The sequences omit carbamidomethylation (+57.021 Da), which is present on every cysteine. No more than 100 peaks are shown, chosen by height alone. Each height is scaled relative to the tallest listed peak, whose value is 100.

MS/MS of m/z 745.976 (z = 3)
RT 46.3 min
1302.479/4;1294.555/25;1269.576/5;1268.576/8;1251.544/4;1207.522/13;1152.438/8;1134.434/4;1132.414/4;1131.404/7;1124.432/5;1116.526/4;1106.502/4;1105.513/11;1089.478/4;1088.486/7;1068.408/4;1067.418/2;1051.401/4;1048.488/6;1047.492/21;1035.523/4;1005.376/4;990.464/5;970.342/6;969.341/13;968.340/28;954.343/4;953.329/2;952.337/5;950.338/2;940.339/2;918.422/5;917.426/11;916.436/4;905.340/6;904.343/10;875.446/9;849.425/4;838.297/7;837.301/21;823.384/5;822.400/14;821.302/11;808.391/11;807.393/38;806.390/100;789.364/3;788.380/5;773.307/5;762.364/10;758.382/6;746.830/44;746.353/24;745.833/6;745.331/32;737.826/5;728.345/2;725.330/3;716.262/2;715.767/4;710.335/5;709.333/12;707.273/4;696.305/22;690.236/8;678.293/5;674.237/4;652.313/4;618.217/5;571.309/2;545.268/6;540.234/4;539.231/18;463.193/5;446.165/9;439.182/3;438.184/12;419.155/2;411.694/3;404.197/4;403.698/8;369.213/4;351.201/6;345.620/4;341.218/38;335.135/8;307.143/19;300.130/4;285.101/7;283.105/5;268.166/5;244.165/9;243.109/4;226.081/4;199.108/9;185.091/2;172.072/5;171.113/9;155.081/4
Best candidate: M[+15.9949]HSM[+15.9949]NGFMYGNQPGLTMCK (confidence 98%)
Modifications: oxidation on M1 and oxidation on M4 | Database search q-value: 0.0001 | Protein: Ceruloplasmin (CP, P00450) | Taxon: Homo sapiens
Ions assigned: 155.081 -> internal-PG, 171.113 -> internal-GL, 172.072 -> internal-NG, 243.109 -> internal-NQ, 268.166 -> internal-PGL, 285.101 -> b2, 300.130 -> internal-GNQ, 307.143 -> y2, 335.135 -> internal-YGN, 345.620 -> b6^2, 369.213 -> internal-PGLT, 403.698 -> y7^2, 404.197 -> y7^2 M+1, 419.155 -> b7^2, 438.184 -> y3, 463.193 -> internal-YGNQ, 539.231 -> y4, 540.234 -> y4 M+1, 652.313 -> y5, 690.236 -> b6, 709.333 -> y6, 710.335 -> y6 M+1, 715.767 -> b12^2, 773.307 -> b7-CH4SO, 788.380 -> y7-H2O, 789.364 -> y7-NH3, 806.390 -> y7, 807.393 -> y7 M+1, 808.391 -> y7 M+2, 837.301 -> b7, 838.297 -> b7 M+1, 904.343 -> b8-CH4SO, 905.340 -> b8-CH4SO M+1, 916.436 -> y8-H2O, 917.426 -> y8-NH3, 918.422 -> y8-NH3 M+1, 950.338 -> b8-H2O, 968.340 -> b8, 969.341 -> b8 M+1, 970.342 -> b8 M+2, 1088.486 -> y10-NH3, 1105.513 -> y10, 1124.432 -> b10-CH4SO, 1131.404 -> b9, 1132.414 -> b9 M+1, 1251.544 -> y11-NH3, 1268.576 -> y11, 1269.576 -> y11 M+1, 1302.479 -> b11
Another precursor seems to contribute: TPSCGDICNFPPK (2+), giving 199.108 -> b2, 244.165 -> y2, 341.218 -> y3, 618.217 -> b6, 762.364 -> y6, 875.446 -> y7, 990.464 -> y8, 1005.376 -> b9, 1047.492 -> y9, 1152.438 -> b10, 1207.522 -> y10, 1294.555 -> y11

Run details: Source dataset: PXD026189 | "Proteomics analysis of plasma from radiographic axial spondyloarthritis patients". The sample under study is from Homo sapiens. Plasma proteomics of biologic-naive axial spondyloarthritis patients before and during treatment with the TNF inhibitor adalimumab, sampled at baseline, day 3-5, week 2 and week 14. Patients were classified as responders or non-responders by ASAS20 at week 14 to find markers of treatment effect and response. The sample: material: depleted plasma; treatment: adalimumab; clinical group: axial spondyloarthritis, non-responder. The proteins were cleaved with trypsin. The spectra were recorded on Q Exactive HF.